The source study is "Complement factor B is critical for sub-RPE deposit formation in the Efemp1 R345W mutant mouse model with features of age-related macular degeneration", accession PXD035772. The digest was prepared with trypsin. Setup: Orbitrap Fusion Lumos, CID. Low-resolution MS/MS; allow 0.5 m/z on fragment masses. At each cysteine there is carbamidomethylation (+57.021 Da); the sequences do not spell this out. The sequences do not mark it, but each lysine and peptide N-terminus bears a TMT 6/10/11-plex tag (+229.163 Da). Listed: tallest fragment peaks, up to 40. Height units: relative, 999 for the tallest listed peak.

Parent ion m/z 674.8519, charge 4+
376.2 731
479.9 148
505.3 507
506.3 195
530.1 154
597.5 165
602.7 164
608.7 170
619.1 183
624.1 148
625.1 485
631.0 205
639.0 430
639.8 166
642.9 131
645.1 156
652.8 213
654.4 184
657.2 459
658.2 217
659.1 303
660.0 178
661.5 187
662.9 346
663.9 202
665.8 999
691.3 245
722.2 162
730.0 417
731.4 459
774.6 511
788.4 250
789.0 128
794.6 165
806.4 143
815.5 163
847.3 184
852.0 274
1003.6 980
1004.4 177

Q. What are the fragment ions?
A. 376.2 y1; 505.3 y2; 691.3 y3; 806.4 y4; 665.8 b8++; 730.0 b9++; 794.6 b10++; 852.0 b11++; 1003.6 b14++; 788.4 y4-H2O; 506.3 y2 isotope

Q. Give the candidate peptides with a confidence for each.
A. KQEEATALEEDSTDWEK (99%)

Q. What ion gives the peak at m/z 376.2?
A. Ion: y1. m/z: 376.2. Corresponds to the last residue (K), charge 1+.

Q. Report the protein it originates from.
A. Synapse-associated protein 1 (Syap1, Q9D5V6), residues 316 to 332.